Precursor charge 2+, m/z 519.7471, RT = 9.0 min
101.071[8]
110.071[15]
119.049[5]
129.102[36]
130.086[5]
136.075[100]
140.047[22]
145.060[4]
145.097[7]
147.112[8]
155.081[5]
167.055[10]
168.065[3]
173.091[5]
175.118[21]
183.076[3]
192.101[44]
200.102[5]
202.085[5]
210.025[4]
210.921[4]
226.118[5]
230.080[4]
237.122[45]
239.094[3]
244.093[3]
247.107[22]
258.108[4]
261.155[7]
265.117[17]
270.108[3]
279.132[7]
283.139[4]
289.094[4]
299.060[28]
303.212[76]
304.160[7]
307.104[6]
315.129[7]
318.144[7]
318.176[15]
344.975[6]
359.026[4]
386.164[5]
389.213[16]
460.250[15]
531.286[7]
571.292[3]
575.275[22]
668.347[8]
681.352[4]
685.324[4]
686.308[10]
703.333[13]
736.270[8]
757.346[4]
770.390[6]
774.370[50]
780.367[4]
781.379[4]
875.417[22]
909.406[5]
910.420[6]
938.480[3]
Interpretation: YTAQDAAGNK
How sure: near certain
Modifications: none
Molecular formula: C43H67N13O17
Precursor mass error: +1.8 ppm
Cleavages seen: 9 of 9
Measured neutral mass: 1037.480 Da
Fragment ions: 147.112 is y1+, 261.155 is y2+, 318.176 is y3+, 389.213 is y4+, 460.250 is y5+, 575.275 is y6+, 703.333 is y7+, 774.370 is y8+, 875.417 is y9+, 265.117 is b2+, 129.102 is y1-H2O+, 130.086 is y1-NH3+, 685.324 is y7-H2O+, 686.308 is y7-NH3+, 757.346 is y8-NH3+, 247.107 is b2-H2O+, 318.144 is b3-H2O+, 237.122 is a2+, 145.097 is TA-CO internal, 155.081 is TA-H2O internal, 173.091 is TA internal, 200.102 is AQ internal, 244.093 is QD internal, 258.108 is DAA internal, 315.129 is AQD internal, 386.164 is AQDA internal, 101.071 is imm Q, 136.075 is imm Y

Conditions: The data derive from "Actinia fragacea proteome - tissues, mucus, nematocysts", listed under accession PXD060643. Biological source: Actinia fragacea. The sample: extract: SDT buffer protein extract, trypsin digest. The digesting enzyme was trypsin. Instrument | Q Exactive HF.